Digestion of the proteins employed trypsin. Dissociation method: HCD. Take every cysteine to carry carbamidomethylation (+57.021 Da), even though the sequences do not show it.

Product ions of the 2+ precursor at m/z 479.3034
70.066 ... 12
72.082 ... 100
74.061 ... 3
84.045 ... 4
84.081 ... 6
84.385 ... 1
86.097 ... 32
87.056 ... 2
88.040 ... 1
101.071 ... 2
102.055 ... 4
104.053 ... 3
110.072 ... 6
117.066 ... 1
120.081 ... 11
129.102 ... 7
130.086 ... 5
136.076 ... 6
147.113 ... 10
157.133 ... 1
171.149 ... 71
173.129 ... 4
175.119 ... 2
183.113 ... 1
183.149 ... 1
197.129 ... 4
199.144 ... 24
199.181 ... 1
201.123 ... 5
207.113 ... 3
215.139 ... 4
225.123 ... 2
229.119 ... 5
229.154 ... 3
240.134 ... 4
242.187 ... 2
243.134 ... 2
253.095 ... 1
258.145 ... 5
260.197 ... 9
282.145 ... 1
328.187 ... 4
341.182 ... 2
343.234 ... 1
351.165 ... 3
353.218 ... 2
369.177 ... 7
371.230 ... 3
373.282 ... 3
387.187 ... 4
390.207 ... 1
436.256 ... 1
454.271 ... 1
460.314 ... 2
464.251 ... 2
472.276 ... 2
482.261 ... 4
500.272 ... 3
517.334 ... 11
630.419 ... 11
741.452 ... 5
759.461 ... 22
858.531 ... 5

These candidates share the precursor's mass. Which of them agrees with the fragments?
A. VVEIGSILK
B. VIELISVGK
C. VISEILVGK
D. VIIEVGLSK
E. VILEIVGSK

Answer: A
Per candidate, the matched b and y ions number 10 for A, 2 for B, 2 for C, 2 for D and 2 for E.

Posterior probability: 99%
Marked peaks:
72.082  immonium V
84.045  immonium E-H2O
84.081  immonium K-NH3
86.097  immonium L/I
102.055  immonium E
129.102  y1-H2O
130.086  y1-NH3
147.113  y1
171.149  a2
173.129  internal-SI-CO
183.113  internal-SI-H2O
199.144  b2
201.123  internal-SI
215.139  internal-EI-CO
225.123  internal-EI-H2O
229.119  internal-VE
240.134  internal-IGS-H2O
242.187  y2-H2O
243.134  internal-EI
258.145  internal-IGS
260.197  y2
328.187  b3
371.230  y7-H2O^2
373.282  y3
387.187  internal-EIGS
460.314  y4
517.334  y5
630.419  y6
741.452  y7-H2O
759.461  y7
858.531  y8